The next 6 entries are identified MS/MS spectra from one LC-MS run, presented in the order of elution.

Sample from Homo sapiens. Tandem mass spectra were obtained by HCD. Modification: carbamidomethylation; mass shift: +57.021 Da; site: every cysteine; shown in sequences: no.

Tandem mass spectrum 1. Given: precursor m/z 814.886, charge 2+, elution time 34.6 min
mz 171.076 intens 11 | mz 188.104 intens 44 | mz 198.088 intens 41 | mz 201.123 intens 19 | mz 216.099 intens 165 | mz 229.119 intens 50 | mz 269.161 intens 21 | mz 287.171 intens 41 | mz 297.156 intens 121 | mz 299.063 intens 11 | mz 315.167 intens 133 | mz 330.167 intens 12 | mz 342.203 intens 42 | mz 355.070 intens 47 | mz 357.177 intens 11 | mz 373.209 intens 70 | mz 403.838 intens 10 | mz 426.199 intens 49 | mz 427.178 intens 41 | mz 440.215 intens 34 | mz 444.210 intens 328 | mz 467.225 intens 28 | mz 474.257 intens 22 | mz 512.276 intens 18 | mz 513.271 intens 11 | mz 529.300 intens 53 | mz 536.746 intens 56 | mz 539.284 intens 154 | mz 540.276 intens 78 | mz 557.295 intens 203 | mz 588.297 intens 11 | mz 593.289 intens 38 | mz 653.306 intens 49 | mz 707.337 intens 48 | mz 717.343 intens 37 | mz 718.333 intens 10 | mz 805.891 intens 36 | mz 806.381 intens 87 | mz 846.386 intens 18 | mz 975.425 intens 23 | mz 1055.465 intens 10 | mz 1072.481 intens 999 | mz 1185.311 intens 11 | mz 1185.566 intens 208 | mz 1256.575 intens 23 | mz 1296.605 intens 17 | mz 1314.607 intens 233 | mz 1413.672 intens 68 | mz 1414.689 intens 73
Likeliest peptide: NTVELPEEENTPEK
Match confidence: 99%
Lower-ranked matches: n/a
Modified residues: none | Neutral mass: 1627.757 Da
Assignments:
  188.104 a2
  198.088 b2-H2O
  201.123 internal-TV
  216.099 b2
  229.119 internal-VE
  287.171 a3
  297.156 b3-H2O
  315.167 b3
  330.167 internal-TVE
  342.203 internal-VEL
  373.209 y3
  426.199 b4-H2O
  427.178 b4-NH3
  444.210 b4
  474.257 y4
  529.300 a5
  536.746 y9 2+
  539.284 b5-H2O
  557.295 b5
  588.297 y5
  593.289 y10 2+
  707.337 y12 2+
  717.343 y6
  806.381 p-NH3 2+
  846.386 y7
  975.425 y8
  1072.481 y9
  1185.566 y10
  1256.575 b11
  1296.605 y11-H2O
  1314.607 y11
  1413.672 y12

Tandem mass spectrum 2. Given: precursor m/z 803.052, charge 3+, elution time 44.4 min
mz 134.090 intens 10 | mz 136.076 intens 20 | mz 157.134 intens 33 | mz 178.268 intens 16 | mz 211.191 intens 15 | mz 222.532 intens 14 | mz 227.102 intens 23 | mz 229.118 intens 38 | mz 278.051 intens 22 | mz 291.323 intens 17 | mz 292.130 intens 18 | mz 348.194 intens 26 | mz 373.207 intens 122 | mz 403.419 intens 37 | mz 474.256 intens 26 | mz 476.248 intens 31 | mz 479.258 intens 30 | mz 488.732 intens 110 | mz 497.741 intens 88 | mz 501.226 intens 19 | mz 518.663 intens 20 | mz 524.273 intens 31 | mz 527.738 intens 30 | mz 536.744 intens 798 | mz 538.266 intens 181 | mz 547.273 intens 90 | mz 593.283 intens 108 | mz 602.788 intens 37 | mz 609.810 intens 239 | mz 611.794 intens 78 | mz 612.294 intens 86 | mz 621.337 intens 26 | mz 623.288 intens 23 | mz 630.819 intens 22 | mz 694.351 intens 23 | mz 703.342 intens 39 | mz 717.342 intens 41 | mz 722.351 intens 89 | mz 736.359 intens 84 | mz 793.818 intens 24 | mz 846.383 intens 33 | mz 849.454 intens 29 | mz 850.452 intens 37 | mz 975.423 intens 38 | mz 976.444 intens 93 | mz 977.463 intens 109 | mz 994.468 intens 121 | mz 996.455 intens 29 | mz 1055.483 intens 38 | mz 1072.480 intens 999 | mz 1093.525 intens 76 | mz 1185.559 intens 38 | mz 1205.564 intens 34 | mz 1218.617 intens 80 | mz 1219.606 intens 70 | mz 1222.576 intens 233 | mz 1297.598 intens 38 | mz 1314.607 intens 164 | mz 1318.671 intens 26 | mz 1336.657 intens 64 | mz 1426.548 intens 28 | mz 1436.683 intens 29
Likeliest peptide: AIYQM[+15.9949]VGNTVELPEEENTPEK
Match confidence: 99%
Lower-ranked matches: n/a
Modified residues: oxidation on M5 | Neutral mass: 2406.134 Da
Assignments:
  136.076 imm(Y)
  157.134 a2
  227.102 internal-PE
  229.118 y4-NH3 2+
  292.130 internal-YQ
  348.194 b3
  373.207 y3
  474.256 y4
  476.248 b4
  527.738 y9-H2O 2+
  536.744 y9 2+
  593.283 y10 2+
  623.288 b5
  717.342 y6
  722.351 b6
  846.383 y7
  975.423 y8
  976.444 b9-H2O
  994.468 b9
  1072.480 y9
  1093.525 b10
  1185.559 y10
  1205.564 b11-NH3
  1222.576 b11
  1297.598 y11-NH3
  1314.607 y11

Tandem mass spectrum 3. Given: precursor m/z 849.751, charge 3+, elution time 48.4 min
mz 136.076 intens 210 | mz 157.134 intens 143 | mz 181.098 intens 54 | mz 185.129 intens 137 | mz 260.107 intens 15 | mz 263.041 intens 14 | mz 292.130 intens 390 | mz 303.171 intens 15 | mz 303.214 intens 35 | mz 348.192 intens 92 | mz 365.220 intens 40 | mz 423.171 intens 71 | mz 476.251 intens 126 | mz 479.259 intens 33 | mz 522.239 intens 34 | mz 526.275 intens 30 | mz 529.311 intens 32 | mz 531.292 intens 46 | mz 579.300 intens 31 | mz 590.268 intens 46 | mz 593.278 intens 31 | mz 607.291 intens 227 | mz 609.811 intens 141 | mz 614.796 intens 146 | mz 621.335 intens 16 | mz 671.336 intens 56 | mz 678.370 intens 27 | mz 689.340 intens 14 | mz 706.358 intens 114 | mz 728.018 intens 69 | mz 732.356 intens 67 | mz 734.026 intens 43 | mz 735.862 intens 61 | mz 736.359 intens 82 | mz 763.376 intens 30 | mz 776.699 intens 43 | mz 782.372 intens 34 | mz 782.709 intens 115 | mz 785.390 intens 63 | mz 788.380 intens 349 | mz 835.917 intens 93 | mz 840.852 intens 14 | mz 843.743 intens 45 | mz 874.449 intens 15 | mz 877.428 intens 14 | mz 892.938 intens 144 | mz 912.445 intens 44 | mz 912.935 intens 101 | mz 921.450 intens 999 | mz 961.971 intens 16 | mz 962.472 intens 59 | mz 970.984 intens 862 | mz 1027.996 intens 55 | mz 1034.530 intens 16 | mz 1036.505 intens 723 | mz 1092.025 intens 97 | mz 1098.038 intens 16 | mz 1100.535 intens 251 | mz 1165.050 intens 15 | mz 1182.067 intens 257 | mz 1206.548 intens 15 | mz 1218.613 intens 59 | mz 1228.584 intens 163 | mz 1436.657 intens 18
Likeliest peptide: AIYQMVGNTVELPEEENTPEKR
Match confidence: 99%
Lower-ranked matches: n/a
Modified residues: none | Neutral mass: 2546.231 Da
Assignments:
  136.076 imm(Y)
  157.134 a2
  185.129 b2
  260.107 internal-QM
  292.130 internal-YQ
  303.214 y2
  348.192 b3
  423.171 internal-YQM
  476.251 b4
  522.239 internal-YQMV
  529.311 y4
  579.300 a5
  590.268 b5-NH3
  607.291 b5
  614.796 y10 2+
  671.336 y11 2+
  678.370 a6
  689.340 b6-NH3
  706.358 b6
  734.026 y19 3+
  735.862 y12 2+
  736.359 y12 2+ M+1
  763.376 b7
  785.390 y13 2+
  788.380 y20 3+
  835.917 y14 2+
  843.743 p-H2O 3+
  877.428 b8
  892.938 y15 2+
  912.445 y16-H2O 2+
  912.935 y16-NH3 2+
  921.450 y16 2+
  961.971 y17-H2O 2+
  962.472 y17-NH3 2+
  970.984 y17 2+
  1027.996 y18-NH3 2+
  1036.505 y18 2+
  1092.025 y19-NH3 2+
  1100.535 y19 2+
  1182.067 y20 2+
  1228.584 y10

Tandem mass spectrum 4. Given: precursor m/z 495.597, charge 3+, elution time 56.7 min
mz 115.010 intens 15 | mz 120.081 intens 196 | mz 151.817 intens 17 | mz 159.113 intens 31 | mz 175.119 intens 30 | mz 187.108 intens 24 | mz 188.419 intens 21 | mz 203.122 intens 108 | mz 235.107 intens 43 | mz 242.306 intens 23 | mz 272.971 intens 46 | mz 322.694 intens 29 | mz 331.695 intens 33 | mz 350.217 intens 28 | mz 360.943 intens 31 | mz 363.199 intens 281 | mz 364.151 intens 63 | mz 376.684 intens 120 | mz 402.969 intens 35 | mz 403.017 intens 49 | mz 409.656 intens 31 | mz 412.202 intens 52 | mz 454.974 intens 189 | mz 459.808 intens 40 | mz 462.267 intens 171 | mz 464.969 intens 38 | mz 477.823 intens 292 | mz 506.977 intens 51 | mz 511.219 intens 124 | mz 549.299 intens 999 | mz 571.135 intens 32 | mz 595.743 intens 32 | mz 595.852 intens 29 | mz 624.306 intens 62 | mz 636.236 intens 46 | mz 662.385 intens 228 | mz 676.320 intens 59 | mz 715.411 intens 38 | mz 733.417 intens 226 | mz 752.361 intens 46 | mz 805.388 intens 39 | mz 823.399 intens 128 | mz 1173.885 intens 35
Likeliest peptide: FSEFIQALSVTSR
Match confidence: 99%
Lower-ranked matches: n/a
Modified residues: none | Neutral mass: 1483.769 Da
Assignments:
  120.081 imm(F)
  159.113 internal-SV-CO
  175.119 y1
  187.108 internal-SV
  235.107 b2
  331.695 y6 2+
  363.199 y3
  364.151 b3
  462.267 y4
  511.219 b4
  549.299 y5
  624.306 b5
  662.385 y6
  715.411 y7-H2O
  733.417 y7
  752.361 b6
  805.388 b7-H2O
  823.399 b7

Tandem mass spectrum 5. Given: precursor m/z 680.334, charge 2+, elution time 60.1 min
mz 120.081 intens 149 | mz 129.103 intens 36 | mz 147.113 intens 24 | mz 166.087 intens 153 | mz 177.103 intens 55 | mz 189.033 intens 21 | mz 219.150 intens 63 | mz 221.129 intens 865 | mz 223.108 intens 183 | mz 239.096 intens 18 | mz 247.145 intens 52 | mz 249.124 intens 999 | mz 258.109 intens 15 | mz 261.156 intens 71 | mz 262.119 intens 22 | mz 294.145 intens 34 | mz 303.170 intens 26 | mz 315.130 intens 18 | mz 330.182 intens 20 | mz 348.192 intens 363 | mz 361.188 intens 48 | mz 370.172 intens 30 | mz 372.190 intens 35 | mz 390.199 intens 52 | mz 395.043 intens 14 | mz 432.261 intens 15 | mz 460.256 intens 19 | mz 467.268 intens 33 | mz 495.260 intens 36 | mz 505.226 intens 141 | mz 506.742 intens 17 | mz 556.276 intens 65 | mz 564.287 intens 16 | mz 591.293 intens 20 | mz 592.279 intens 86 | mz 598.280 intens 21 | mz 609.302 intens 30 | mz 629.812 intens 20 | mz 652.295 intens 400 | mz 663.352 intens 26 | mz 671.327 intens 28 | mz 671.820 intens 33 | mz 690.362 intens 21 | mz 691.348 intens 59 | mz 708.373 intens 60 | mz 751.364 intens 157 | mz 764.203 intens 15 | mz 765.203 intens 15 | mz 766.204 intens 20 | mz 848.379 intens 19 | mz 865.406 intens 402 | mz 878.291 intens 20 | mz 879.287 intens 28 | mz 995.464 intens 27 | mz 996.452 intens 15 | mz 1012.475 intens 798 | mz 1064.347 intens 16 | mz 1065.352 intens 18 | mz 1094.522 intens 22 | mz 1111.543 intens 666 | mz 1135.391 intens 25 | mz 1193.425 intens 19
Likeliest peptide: TFVFNVFDENK
Match confidence: 99%
Lower-ranked matches: n/a
Modified residues: none | Neutral mass: 1358.653 Da
Assignments:
  120.081 imm(F)
  129.103 y1-H2O
  147.113 y1
  219.150 internal-FV-CO
  221.129 a2
  247.145 internal-FV
  249.124 b2
  261.156 y2
  262.119 internal-FN
  330.182 b3-H2O
  348.192 b3
  361.188 internal-VFN
  372.190 y3-H2O
  390.199 y3
  460.256 internal-VFNV
  467.268 a4
  495.260 b4
  505.226 y4
  506.742 y8 2+
  556.276 y9 2+
  591.293 b5-H2O
  592.279 b5-NH3
  609.302 b5
  629.812 y10 2+
  652.295 y5
  671.327 p-H2O 2+
  671.820 p-NH3 2+
  690.362 b6-H2O
  691.348 b6-NH3
  708.373 b6
  751.364 y6
  848.379 y7-NH3
  865.406 y7
  1012.475 y8
  1094.522 y9-NH3
  1111.543 y9

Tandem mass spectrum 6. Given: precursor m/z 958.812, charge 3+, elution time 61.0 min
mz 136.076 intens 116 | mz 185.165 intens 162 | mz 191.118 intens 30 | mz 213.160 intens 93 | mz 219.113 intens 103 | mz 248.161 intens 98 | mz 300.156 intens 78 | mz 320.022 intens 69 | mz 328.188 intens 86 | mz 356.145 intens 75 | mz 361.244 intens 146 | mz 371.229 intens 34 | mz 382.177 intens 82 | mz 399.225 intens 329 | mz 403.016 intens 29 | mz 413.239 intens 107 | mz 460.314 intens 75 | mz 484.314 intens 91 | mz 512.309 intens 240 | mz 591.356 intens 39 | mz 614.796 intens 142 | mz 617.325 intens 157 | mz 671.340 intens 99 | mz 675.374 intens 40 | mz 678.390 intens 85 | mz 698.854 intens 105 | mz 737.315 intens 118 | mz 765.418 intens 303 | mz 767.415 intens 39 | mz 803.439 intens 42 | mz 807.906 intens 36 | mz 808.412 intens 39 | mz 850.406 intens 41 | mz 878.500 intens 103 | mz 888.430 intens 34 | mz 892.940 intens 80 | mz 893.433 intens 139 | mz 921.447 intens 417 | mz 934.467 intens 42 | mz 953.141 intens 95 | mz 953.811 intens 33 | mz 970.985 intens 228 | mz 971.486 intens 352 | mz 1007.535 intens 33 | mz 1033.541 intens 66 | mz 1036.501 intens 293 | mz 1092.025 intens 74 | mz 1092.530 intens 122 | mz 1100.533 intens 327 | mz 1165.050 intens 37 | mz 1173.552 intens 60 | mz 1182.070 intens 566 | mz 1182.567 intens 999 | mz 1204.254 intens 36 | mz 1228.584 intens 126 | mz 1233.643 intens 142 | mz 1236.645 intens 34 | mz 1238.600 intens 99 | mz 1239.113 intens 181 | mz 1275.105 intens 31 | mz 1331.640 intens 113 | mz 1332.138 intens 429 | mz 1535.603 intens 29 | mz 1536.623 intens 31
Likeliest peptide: IVDAIYQMVGNTVELPEEENTPEKR
Match confidence: 90%
Lower-ranked matches: n/a
Modified residues: none | Neutral mass: 2873.414 Da
Assignments:
  136.076 imm(Y)
  185.165 a2
  213.160 b2
  300.156 internal-DAI
  328.188 b3
  356.145 internal-PEE
  371.229 a4
  399.225 b4
  484.314 a5
  512.309 b5
  614.796 y10 2+
  671.340 y11 2+
  675.374 b6
  803.439 b7
  892.940 y15 2+
  893.433 y15 2+ M+1
  921.447 y16 2+
  934.467 b8
  953.141 p-NH3 3+
  970.985 y17 2+
  971.486 y17 2+ M+1
  1033.541 b9
  1036.501 y18 2+
  1092.025 y19-NH3 2+
  1092.530 y19-NH3 2+ M+1
  1100.533 y19 2+
  1173.552 y20-NH3 2+
  1182.070 y20 2+
  1182.567 y20 2+ M+1
  1228.584 y10
  1238.600 y21 2+
  1331.640 y23 2+